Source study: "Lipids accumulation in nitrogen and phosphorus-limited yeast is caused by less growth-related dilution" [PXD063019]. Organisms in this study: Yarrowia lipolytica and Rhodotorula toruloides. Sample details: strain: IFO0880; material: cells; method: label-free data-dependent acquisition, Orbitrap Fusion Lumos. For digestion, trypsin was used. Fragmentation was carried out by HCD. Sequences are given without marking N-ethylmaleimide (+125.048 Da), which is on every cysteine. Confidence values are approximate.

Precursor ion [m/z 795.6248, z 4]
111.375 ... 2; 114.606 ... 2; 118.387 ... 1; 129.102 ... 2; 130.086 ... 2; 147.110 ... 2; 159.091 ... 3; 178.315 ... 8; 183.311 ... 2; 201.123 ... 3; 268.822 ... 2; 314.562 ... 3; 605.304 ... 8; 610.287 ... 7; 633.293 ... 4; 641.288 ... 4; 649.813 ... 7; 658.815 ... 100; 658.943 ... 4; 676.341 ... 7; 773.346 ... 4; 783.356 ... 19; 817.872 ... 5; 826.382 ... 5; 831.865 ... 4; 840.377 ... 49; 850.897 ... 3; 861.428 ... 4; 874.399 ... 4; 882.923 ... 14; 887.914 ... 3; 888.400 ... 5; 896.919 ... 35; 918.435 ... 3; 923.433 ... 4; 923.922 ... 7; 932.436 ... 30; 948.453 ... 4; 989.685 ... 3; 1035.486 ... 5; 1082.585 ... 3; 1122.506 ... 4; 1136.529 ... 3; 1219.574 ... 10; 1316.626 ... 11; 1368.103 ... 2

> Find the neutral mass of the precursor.
It is 3178.470 Da, since (m/z − 1.00728) × 4 gives that value.

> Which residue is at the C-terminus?
Lysine [K].

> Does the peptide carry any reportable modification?
Negative.

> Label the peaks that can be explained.
147.11 y1
605.30 y6
676.34 y7
861.43 y9
948.45 y10
1035.49 y11
1219.57 y13
610.29 y13++
1316.63 y14
658.82 y14++
1136.53 b9
633.29 b10++
783.36 b12++
840.38 b13++
896.92 b14++
932.44 b15++
129.10 y1-H2O
130.09 y1-NH3
649.81 y14-H2O++
831.87 b13-NH3++
887.91 b14-H2O++
888.40 b14-NH3++
923.43 b15-H2O++
923.92 b15-NH3++
159.09 immonium W

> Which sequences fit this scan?
YLDLHELHDEWNNLAPPSSSGQASAGGWK
Chance of being right: 99%
Next best: none

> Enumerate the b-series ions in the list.
b9, b10, b12, b13, b14 and b15.

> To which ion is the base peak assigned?
The peak at m/z 658.815 belongs to y14++, i.e. the last 14 residues (PPSSSGQASAGGWK), charge 2+.